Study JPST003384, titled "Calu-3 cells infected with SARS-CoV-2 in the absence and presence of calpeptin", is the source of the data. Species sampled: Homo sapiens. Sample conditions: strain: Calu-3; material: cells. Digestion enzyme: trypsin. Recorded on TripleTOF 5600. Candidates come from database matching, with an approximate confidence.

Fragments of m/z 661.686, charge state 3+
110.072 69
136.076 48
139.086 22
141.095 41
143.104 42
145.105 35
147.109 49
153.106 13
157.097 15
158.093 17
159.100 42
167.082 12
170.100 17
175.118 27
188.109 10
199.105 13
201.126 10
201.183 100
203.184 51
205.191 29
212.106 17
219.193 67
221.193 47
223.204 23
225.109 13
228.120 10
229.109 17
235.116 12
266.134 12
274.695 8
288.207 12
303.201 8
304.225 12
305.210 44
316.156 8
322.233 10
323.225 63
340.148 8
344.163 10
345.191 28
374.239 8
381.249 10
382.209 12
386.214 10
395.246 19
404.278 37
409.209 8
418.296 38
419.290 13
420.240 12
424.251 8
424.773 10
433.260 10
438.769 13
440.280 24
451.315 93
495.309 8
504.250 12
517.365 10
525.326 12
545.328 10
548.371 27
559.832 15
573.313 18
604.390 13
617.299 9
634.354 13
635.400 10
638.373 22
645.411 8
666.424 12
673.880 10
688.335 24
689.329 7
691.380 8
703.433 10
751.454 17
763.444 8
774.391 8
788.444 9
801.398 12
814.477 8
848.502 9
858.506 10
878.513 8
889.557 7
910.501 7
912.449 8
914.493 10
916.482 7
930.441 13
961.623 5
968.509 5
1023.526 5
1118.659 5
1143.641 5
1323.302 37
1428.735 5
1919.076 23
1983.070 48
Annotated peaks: y1-NH3 = 158.09, y1 = 175.12, y3-CH4SO = 345.19, b4++ = 395.25, b5++ = 438.77, b6++ = 495.31, b2-NH3 = 545.33, b7++ = 559.83, b9++ = 673.88, y6-CH4SO = 688.34, b5-H2O = 858.51, b7 = 1118.66, parent = 1983.07
Rank 1: (itraq8)-RTVQSLEIDLDSM(ox)R (confidence 90%)
Share of listed intensity explained: 12%; Bonds covered: 6 of 13; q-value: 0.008; Source protein: Keratin, type I cytoskeletal 18 (KRT18, P05783); Residues: 301-314; Protein's organism: Homo sapiens; Observed mass: 1982.036 Da; Residues the ladder does not order: R1-Q4, I8-D9, L10-M13